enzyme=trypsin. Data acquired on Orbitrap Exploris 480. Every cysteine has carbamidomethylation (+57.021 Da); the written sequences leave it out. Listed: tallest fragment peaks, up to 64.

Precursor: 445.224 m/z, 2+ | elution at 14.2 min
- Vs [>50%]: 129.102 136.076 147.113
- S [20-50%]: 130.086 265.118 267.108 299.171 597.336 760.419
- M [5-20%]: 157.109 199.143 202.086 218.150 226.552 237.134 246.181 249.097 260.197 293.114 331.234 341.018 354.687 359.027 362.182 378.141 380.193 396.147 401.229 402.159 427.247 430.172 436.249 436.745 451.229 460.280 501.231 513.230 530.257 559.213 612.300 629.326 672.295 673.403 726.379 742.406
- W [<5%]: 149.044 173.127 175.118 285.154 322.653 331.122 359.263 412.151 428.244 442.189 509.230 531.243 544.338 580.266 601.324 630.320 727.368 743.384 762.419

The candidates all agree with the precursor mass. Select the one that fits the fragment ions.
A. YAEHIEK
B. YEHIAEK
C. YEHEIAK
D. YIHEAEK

Option C: YEHEIAK. Ion matches (b and y): 2 for A, 7 for B, 11 for C and 2 for D.

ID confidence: firm, 99%
Peak assignments: 147.11: y1; 218.15: y2; 331.23: y3; 460.28: y4; 597.34: y5; 299.17: y5++; 726.38: y6; 293.11: b2; 430.17: b3; 559.21: b4; 672.30: b5; 129.10: y1-H2O; 130.09: y1-NH3; 354.69: y6-H2O++; 265.12: a2; 249.10: internal-EH-H2O; 267.11: internal-EH; 362.18: internal-HEI-H2O; 380.19: internal-HEI; 451.23: internal-HEIA; 136.08: imm. Y
Apparently also in the isolation window: KSENAVIK, charge 2, m/z 444.76; its peaks: 260.20: y2; 359.26: y3; 530.26: b5; 629.33: b6; 742.41: b7; 760.42: y7